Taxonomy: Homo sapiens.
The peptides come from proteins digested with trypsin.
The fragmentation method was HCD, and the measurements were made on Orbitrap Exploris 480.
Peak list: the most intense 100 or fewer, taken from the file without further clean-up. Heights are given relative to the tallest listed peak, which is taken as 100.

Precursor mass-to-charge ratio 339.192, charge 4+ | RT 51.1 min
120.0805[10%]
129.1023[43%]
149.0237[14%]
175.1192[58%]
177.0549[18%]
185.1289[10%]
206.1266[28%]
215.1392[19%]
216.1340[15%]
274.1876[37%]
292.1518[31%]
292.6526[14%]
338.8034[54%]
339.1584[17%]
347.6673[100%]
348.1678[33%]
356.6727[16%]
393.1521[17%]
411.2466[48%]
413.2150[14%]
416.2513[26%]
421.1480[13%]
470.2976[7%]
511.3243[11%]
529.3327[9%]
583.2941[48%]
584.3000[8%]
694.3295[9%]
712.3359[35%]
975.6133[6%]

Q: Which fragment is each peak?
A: 175.1192: y1, 274.1876: y2, 411.2466: y3, 206.1266: y3++, 583.2941: y5, 292.1518: y5++, 712.3359: y6, 356.6727: y6++, 413.2150: y7++, 216.1340: b2, 416.2513: b4, 529.3327: b5, 694.3295: y6-H2O, 347.6673: y6-H2O++, 511.3243: b5-H2O, 215.1392: int. TL, 292.6526: y5++ isotope, 348.1678: y6-H2O++ isotope, 584.3000: y5 isotope

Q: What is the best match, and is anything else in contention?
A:
* SKVTLLEGDHVR 99%

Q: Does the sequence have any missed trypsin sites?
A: Yes, 1: after K2.

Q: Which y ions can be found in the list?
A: y1, y2, y3, y5, y6 and y7.